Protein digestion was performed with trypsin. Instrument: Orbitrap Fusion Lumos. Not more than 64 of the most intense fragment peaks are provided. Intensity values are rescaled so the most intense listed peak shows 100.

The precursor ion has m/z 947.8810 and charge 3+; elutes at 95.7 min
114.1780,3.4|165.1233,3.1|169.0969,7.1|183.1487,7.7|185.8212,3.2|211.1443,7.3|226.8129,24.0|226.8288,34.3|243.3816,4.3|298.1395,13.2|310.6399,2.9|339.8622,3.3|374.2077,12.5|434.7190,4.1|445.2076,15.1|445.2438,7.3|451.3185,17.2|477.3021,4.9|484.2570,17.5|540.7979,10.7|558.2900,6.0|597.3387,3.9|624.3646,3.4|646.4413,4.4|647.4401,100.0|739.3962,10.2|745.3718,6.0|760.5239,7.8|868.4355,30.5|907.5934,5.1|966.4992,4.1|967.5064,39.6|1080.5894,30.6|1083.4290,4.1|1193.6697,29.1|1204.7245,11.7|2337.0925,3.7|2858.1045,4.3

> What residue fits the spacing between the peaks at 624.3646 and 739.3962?
The observed gap, 115.0316, agrees with the residue mass of aspartate (D), 115.0269.

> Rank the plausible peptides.
[TMTpro]-ATFDEVILPIYAPAEFIPVK[TMTpro]
Estimated confidence: very strong

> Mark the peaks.
169.0969 int(AP) | 183.1487 int(LP-28) | 211.1443 int(LP) | 298.1395 int(PAE) | 374.2077 int(PIY) | 445.2076 int(PAEF) | 445.2438 int(PIYA) | 451.3185 y1 | 477.3021 b2 | 558.2900 int(PAEFI) | 624.3646 b3 | 647.4401 y3 | 739.3962 b4 | 760.5239 y4 | 868.4355 b5 | 907.5934 y5 | 967.5064 b6 | 1080.5894 b7 | 1193.6697 b8 | 1204.7245 y8

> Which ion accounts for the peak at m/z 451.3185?
The ion y1 accounts for m/z 451.3185: the last residue (K), charge 1+.

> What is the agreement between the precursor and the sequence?
Calculation gives m/z 947.8814, hence an error of -0.5 ppm.

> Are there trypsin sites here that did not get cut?
Count: 0.

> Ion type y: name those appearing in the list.
y1, y3, y4, y5 and y8.